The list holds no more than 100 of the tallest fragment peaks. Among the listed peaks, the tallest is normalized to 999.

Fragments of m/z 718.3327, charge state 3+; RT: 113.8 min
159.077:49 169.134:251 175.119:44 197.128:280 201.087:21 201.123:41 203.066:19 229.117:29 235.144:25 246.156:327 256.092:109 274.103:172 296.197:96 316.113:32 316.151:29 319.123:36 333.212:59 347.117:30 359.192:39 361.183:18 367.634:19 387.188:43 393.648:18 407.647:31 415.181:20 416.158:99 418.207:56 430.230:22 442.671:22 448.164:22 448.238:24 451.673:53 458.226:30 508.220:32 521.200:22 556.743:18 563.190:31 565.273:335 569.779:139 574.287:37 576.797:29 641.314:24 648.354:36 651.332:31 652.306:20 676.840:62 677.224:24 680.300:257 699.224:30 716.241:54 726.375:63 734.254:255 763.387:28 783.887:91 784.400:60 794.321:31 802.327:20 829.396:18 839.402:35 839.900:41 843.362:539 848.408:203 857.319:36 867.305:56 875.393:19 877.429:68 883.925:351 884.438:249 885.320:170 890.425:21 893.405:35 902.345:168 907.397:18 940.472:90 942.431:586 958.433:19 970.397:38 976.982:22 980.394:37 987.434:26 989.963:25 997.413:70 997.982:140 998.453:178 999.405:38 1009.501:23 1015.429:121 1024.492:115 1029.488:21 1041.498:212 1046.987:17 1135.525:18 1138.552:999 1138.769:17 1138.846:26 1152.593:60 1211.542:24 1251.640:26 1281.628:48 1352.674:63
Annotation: 175.12 -> y1 +R; 246.16 -> y2 +A; 361.18 -> y3 +D; 418.21 -> y4 +G; 565.27 -> y5 +F; 680.30 -> y6 +D; 843.36 -> y7 +Y; 942.43 -> y8 +V; 1041.50 -> y9 +V; 1138.55 -> y10 +P; 569.78 -> y10^2; 1251.64 -> y11 +L; 347.12 -> b2 +C[Carbamidomethyl]W; 448.16 -> b3 +T; 563.19 -> b4 +D; 734.25 -> b6 +NG; 902.35 -> b8 +PA; 1015.43 -> b9 +L; 1211.54 -> b11 +PV; 716.24 -> b6-H2O; 885.32 -> b8-NH3; 997.41 -> b9-H2O; 319.12 -> a2; 987.43 -> a9; 169.13 -> int. PV-CO; 197.13 -> int. PV; 296.20 -> int. PVV; 574.29 -> int. PVVYD
Putative IDs:
* C[Carbamidomethyl]WTDNGPALPVVYDFGDAR	almost certain
Monoisotopic mass: 2151.9684 Da
Bond coverage: 15 of 18
Protein match: Intelectin-1a (Itln1, O88310)
Precursor neutral mass: 2151.976 Da

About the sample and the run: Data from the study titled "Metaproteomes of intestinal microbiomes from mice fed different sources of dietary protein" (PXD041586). Recorded for this sample: strain: C57BL/6J; material: feces; treatment: 20% casein protein diet. Digested with trypsin. Measured on Q Exactive HF (HCD).